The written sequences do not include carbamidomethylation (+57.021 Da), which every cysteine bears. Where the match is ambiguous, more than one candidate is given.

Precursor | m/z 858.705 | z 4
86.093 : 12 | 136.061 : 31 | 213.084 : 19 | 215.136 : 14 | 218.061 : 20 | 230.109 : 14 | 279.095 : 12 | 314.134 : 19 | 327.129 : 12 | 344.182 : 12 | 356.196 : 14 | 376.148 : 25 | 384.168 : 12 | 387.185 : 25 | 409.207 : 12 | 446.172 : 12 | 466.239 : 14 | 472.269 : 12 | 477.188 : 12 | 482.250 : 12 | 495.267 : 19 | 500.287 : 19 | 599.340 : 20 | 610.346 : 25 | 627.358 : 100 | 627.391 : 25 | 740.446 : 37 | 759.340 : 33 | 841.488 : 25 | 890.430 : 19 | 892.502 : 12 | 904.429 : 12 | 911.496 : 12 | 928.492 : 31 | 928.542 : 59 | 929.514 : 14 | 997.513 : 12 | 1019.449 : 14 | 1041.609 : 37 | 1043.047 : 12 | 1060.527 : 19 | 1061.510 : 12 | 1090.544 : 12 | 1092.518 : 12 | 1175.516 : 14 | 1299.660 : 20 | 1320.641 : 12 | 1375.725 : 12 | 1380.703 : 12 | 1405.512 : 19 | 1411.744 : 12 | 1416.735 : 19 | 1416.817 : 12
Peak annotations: 627.358 is y5, 740.446 is y6, 841.488 is y7, 1041.609 is y9, 1416.735 is y12, 387.185 is b4, 599.340 is b6, 1060.527 is b10, 911.496 is y8-NH3, 314.134 is TPD internal, 356.196 is QLN internal, 376.148 is PDY internal, 446.172 is CGLD internal
Suggested sequence: SGIEIVMCGLDVTNQAILTPDYLSTLPQLNR, fairly confident
Modified residues: only the fixed ones | Molecular formula: C149H247N39O49S2 | Explained intensity: 35% | Bonds covered: 8 of 30 | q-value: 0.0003 | Neutral mass: 3430.791 Da | Stretches of unproven order: S1-E4, I5-V6, M7-L10, D11-T19, P20-Y22, L23-S24, P27-R31

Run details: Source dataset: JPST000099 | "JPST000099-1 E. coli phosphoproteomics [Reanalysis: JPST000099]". Species sampled: Escherichia coli. Recorded for this sample: extract: phosphopeptide enrichment. Protein digestion was performed with trypsin. Measured on TripleTOF 5600.